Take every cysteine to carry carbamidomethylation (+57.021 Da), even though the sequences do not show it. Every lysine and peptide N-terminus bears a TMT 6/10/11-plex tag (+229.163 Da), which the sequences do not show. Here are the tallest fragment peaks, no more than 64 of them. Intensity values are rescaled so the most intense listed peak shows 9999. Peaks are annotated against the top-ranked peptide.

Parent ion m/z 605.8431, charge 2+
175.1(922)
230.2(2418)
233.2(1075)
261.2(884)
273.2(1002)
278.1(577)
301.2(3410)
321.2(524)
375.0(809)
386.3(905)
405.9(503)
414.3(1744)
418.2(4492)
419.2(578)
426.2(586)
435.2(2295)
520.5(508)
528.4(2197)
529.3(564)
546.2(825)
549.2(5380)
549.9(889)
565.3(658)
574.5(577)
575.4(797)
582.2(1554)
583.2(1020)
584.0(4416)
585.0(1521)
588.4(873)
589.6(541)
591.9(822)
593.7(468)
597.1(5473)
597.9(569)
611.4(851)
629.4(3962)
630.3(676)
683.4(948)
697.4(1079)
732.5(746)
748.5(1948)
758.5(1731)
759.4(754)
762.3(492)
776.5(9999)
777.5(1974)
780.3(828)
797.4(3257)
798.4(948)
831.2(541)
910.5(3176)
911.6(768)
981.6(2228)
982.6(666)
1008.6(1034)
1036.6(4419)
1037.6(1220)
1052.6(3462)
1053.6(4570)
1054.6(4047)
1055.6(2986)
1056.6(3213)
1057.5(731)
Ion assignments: y1+ 175.1, a1+ 273.2, b1+ 301.2, y2-NH3+ 321.2, a2+ 386.3, b2+ 414.3, y3-NH3+ 418.2, y3-NH3+ isotope 419.2, y3+ 435.2, b3+ 528.4, b3+ isotope 529.3, y4-NH3+ 565.3, y4+ 582.2, parent-H2O++ 597.1, b4-H2O+ 611.4, b4+ 629.4, b4+ isotope 630.3, y5+ 683.4, b5-H2O+ 758.5, b5+ 776.5, b5+ isotope 777.5, y6+ 797.4, y6+ isotope 798.4, y7+ 910.5, y7+ isotope 911.6, a7+ 1008.6, b7+ 1036.6, b7+ isotope 1037.6
First choice: AINTFPYR [99%]
Mods: only the fixed ones | Formula: C54[13C]4H88N13[15N]O14 | Calculated mass: 1209.6709 Da | Mass error: +0.6 ppm | Intensity explained: 53% | Bond coverage: 6 of 7 | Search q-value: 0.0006 | Protein: Collagen alpha-1(XII) chain (Col12a1, Q60847) | Protein positions: 506-513 | Residues whose order the peaks leave open: P6-Y7

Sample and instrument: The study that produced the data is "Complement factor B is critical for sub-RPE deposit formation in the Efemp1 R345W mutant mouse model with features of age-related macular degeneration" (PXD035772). This one is from Mus musculus. The sample was digested using trypsin. Acquisition details: instrument Orbitrap Fusion Lumos, fragmentation CID. Fragments were measured at unit resolution, so match them within 0.5 m/z.